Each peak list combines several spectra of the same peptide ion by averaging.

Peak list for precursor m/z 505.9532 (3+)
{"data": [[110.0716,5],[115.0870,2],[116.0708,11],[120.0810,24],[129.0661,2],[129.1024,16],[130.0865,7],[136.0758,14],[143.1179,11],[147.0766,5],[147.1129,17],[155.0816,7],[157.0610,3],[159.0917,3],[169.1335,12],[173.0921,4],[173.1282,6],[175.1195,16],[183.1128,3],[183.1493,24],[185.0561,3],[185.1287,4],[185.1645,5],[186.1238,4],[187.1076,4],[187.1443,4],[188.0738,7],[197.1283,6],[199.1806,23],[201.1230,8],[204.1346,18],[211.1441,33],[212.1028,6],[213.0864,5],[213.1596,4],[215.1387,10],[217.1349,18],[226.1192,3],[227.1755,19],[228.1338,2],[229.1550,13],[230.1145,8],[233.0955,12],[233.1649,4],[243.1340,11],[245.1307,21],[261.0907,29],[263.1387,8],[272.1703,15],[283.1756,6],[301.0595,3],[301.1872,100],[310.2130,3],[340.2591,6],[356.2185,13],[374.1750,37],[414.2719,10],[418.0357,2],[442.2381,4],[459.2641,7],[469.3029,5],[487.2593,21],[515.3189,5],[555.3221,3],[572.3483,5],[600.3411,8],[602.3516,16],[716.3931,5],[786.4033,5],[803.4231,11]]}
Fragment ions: 129.1024 y1-H2O | 130.0865 y1-NH3 | 147.1129 y1 | 186.1238 y2-H2O | 187.1076 y2-NH3 | 204.1346 y2 | 233.0955 a2 | 261.0907 b2 | 283.1756 y3-H2O | 301.1872 y3 | 340.2591 internal LLL | 356.2185 internal ELL | 374.1750 b3 | 414.2719 y4 | 459.2641 a4 | 469.3029 internal ELLL | 487.2593 b4 | 515.3189 y5 | 572.3483 a5 | 600.3411 b5 | 602.3516 y6 | 716.3931 y7 | 786.4033 y8-NH3 | 803.4231 y8
Peptide call: MELLLLSNSTLPGK
Confidence in the match: high, 99%
Not ruled out: none
Calculated mass: 1514.8378 Da
Intensity explained: 47%
Protein: Peptidase E (pepE, P0A7C6)
Organism: Escherichia coli
Residues whose order the peaks leave open: M1-E2

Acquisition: Sample source (organism): Escherichia coli. Tandem mass spectra were obtained by HCD.